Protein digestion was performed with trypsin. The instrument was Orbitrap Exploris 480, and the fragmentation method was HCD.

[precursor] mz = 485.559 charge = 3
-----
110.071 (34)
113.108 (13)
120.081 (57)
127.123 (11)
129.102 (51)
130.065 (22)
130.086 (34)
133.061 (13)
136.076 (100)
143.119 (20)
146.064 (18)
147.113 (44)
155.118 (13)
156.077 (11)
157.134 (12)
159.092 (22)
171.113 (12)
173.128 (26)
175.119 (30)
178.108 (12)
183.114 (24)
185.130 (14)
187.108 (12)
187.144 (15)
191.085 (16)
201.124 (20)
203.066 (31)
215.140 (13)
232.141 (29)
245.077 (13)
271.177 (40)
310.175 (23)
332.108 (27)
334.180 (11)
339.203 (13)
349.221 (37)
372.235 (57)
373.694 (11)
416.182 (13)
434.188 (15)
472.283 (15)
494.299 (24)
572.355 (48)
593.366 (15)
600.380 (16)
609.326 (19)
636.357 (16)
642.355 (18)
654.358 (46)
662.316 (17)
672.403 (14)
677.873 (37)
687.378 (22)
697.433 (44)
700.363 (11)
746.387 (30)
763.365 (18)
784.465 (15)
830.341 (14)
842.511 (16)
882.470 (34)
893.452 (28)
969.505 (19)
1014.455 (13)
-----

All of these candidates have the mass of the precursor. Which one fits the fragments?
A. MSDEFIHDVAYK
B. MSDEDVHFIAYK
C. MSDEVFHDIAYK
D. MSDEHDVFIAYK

C, MSDEVFHDIAYK. Compare the matched b and y ions: 3 for A, 4 for B, 8 for C and 4 for D.

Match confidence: very strong
Peak assignments: 147.113 is y(1) +K; 310.175 is y(2) +Y; 494.299 is y(4) +IA; 609.326 is y(5) +D; 746.387 is y(6) +H; 373.694 is y(6)²⁺; 893.452 is y(7) +F; 662.316 is y(11)²⁺; 129.102 is y(1)-H2O; 130.086 is y(1)-NH3; 191.085 is a(2); 332.108 is int(SDE); 110.071 is H immonium; 120.081 is F immonium; 136.076 is Y immonium